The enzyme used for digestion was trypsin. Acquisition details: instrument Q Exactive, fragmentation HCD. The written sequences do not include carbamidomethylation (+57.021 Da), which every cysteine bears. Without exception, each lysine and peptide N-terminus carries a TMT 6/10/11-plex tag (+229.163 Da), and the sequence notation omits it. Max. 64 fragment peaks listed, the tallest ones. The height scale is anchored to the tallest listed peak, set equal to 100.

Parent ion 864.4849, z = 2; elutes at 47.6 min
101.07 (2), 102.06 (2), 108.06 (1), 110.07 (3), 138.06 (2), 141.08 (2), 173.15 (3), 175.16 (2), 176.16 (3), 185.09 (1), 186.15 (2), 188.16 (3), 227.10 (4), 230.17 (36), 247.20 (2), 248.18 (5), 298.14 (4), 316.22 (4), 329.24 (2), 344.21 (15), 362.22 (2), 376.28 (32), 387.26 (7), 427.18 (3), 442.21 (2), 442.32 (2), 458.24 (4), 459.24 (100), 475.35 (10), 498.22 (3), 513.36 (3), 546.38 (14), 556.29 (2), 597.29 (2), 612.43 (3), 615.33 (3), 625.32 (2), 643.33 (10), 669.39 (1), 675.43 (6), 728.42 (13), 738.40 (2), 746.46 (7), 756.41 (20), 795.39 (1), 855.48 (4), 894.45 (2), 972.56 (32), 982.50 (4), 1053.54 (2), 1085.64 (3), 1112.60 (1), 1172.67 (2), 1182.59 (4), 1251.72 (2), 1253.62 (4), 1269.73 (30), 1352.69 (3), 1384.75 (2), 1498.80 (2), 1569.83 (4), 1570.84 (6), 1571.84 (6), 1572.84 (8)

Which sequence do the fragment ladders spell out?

Precursor (2+) at m/z 864.4849: neutral mass 1726.955 Da.

Start at 19.018 (water plus a proton) and follow the y series from the C-terminus:
y1 376.28: +357.26 = K(+229.16)
y2 475.35: +99.07 = V
y3 546.38: +71.03 = A
y4 675.43: +129.05 = E
y5 746.46: +71.03 = A
y7 972.56: +226.10 = maybe E + P; order not shown
y8 1085.64: +113.08 = L/I
y9 1172.67: +87.03 = S
y10 1269.73: +97.06 = P
y11 1384.75: +115.02 = D
From the final y ion to the full peptide (MH+): 343.21 = N with the terminal +229.16

With a proton (1.007) as the starting point, the b ladder from the N-terminus reads:
b1 344.21: +343.20 = N with the terminal +229.16
b2 459.24: +115.03 = D
b3 556.29: +97.05 = P
b4 643.33: +87.04 = S
b5 756.41: +113.08 = L/I
b7 982.50: +226.09 = maybe E + P; order not shown
b8 1053.54: +71.04 = A
b9 1182.59: +129.05 = E
b10 1253.62: +71.03 = A
b11 1352.69: +99.07 = V
Delta mass, final b ion to full peptide (MH+ minus water): 357.26 = K(+229.16)

These singly charged ions give only part of the sequence: NDPSL{226.09}AEAVK. I and L are not distinguished.

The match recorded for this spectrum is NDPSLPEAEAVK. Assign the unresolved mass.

226.09: PE, 226.095 by calculation
The whole peptide comes to 1726.951 Da, against 1726.955 measured.

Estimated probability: 99%
Fragment annotation:
E immonium	102.06
PS internal	185.09
PE internal	227.10
intact tag	230.17
PEA internal	298.14
a(1)	316.22
b(1)	344.21
y(1)	376.28
PEAE internal	427.18
b(2)-NH3	442.21
b(2)	459.24
y(2)	475.35
PEAEA internal	498.22
y(3)	546.38
b(3)	556.29
PEAEAV internal	597.29
a(4)	615.33
b(4)-H2O	625.32
b(4)	643.33
y(4)	675.43
a(5)	728.42
b(5)-H2O	738.40
y(5)	746.46
b(5)	756.41
parent-H2O++	855.48
y(7)	972.56
b(7)	982.50
b(8)	1053.54
y(8)	1085.64
y(9)	1172.67
b(9)	1182.59
y(10)-H2O	1251.72
b(10)	1253.62
y(10)	1269.73
b(11)	1352.69
y(11)	1384.75